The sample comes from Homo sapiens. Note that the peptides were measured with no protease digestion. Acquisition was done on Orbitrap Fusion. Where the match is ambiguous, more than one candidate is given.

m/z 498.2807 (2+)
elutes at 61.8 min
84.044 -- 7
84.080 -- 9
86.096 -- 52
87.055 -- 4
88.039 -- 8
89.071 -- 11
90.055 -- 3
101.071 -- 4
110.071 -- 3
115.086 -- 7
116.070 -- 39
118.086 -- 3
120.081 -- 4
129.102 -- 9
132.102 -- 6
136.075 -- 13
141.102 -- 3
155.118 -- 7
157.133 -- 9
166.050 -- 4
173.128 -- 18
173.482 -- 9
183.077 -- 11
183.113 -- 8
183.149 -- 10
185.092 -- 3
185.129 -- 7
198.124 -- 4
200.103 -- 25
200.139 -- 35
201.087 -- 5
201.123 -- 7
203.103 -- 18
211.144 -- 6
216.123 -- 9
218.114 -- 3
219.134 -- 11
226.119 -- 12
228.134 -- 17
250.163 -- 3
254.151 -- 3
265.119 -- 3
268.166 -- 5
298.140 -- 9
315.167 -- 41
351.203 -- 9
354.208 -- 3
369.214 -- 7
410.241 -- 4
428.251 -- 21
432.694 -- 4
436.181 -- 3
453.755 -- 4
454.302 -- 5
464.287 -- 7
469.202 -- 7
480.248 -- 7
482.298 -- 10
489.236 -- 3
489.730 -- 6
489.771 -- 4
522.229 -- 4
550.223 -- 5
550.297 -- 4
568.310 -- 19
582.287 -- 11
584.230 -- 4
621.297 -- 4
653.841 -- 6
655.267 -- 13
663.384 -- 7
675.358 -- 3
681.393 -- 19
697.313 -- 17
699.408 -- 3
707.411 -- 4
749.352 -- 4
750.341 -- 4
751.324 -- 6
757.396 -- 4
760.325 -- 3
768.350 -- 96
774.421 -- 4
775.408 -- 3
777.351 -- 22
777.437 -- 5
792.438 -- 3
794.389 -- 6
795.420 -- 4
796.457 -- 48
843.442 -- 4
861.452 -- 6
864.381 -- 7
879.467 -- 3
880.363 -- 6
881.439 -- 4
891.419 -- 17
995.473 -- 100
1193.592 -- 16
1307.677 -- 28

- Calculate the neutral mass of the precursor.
  It comes to 994.547 Da, via (m/z − 1.00728) × 2.

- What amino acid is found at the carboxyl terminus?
  Alanine, symbol A.

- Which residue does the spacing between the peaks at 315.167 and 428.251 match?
  Difference 113.084, in line with leucine or isoleucine (L/I) (residue mass 113.084).

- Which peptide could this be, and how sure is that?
  AQPLGTLPQA [confident]

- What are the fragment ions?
  84.044 is Q-NH3 immonium; 86.096 is L/I immonium; 90.055 is y_1; 101.071 is Q immonium; 183.077 is b_2-NH3; 200.103 is b_2; 201.087 is y_2-NH3; 218.114 is y_2; 268.166 is internal PLG; 298.140 is y_3-NH3; 315.167 is y_3; 369.214 is internal PLGT; 410.241 is b_4; 428.251 is y_4; 482.298 is internal PLGTL; 489.771 is precursor-NH3++; 550.297 is b_6-H2O; 568.310 is b_6; 663.384 is b_7-H2O; 681.393 is b_7; 699.408 is y_7; 796.457 is y_8